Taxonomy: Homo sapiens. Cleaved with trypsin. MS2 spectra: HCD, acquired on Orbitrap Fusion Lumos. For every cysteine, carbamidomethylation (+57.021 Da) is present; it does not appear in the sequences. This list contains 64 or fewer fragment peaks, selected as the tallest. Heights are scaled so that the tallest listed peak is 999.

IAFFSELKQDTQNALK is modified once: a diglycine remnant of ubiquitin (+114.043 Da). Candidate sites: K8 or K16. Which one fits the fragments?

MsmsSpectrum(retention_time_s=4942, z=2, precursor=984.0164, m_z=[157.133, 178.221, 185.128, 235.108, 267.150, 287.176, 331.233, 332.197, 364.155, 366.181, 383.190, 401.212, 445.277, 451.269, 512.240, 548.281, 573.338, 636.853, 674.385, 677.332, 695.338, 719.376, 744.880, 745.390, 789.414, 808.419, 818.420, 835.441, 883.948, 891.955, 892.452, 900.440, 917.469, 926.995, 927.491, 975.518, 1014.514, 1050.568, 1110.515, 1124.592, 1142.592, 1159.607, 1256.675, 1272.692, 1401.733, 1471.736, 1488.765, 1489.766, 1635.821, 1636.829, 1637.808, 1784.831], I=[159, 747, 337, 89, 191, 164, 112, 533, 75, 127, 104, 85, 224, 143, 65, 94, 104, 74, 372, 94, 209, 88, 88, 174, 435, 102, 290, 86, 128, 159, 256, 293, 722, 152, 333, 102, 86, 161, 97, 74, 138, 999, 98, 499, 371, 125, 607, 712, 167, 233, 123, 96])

It sits on K8: IAFFSELK(+114.04)QDTQNALK. Looking at y_6 at 674.385, y_7 at 789.414 and y_8 at 917.469, the match is with K8, not with K16.

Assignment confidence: 0.99
Peak assignments:
157.133 a_2
185.128 b_2
235.108 internal-FS
331.233 y_3
332.197 b_3
366.181 internal-AFF
445.277 y_4
548.281 b_5-H2O
573.338 y_5
636.853 y_10 2+
674.385 y_6
677.332 b_6-H2O
695.338 b_6
744.880 y_12 2+
789.414 y_7
808.419 b_7
818.420 y_13 2+
891.955 y_14 2+
892.452 y_14 2+ M+1
900.440 y_8-NH3
917.469 y_8
1050.568 b_8
1142.592 y_9-NH3
1159.607 y_9
1272.692 y_10
1401.733 y_11
1471.736 y_12-NH3
1488.765 y_12
1489.766 y_12 M+1
1635.821 y_13
1636.829 y_13 M+1